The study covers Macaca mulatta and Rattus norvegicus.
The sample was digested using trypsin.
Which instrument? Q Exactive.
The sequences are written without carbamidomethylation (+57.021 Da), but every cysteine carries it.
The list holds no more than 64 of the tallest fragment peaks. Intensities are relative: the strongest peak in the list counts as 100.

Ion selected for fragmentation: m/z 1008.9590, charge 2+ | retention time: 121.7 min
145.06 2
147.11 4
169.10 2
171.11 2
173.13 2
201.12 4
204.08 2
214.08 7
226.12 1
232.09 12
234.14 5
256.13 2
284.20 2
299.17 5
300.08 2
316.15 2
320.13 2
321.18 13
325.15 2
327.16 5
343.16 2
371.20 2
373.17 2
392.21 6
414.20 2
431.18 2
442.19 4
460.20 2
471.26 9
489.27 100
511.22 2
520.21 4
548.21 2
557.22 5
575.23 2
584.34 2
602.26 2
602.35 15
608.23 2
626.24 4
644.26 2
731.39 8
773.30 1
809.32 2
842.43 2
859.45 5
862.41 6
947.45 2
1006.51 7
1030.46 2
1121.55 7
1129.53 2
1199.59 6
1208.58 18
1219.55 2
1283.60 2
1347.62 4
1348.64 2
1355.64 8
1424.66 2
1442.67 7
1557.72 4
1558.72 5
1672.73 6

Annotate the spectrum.
- y1 +K, 147.11
- y2 +S, 234.14
- y3 +S, 321.18
- y4 +A, 392.21
- y5 +P, 489.27
- y6 +L, 602.35
- y7 +E, 731.39
- y8 +Q, 859.45
- y9 +F, 1006.51
- y10 +D, 1121.55
- y11 +S, 1208.58
- y12 +F, 1355.64
- y13 +S, 1442.67
- y14 +D, 1557.72
- y15 +D, 1672.73
- b2 +SG, 145.06
- b3 +S, 232.09
- b5 +LD, 460.20
- b6 +D, 575.23
- b8 +SF, 809.32
- y5-H2O, 471.26
- y6-H2O, 584.34
- y8-NH3, 842.43
- y13-H2O, 1424.66
- b3-H2O, 214.08
- b4-H2O, 327.16
- b5-H2O, 442.19
- b6-H2O, 557.22
- b7-H2O, 644.26
- internal-PA, 169.10
- internal-SL-CO, 173.13
- internal-SL, 201.12
- internal-PAS, 256.13
- internal-SLD, 316.15
- internal-PASS, 343.16
- internal-GSLD, 373.17
- internal-SLDD, 431.18
- y14 isotope, 1558.72

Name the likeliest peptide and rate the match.
#1 SGSLDDSFSDFQELPASSK	99%

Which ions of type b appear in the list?
b2, b3, b5, b6 and b8.

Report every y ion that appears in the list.
y1, y2, y3, y4, y5, y6, y7, y8, y9, y10, y11, y12, y13, y14 and y15.

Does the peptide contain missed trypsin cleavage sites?
No site was missed.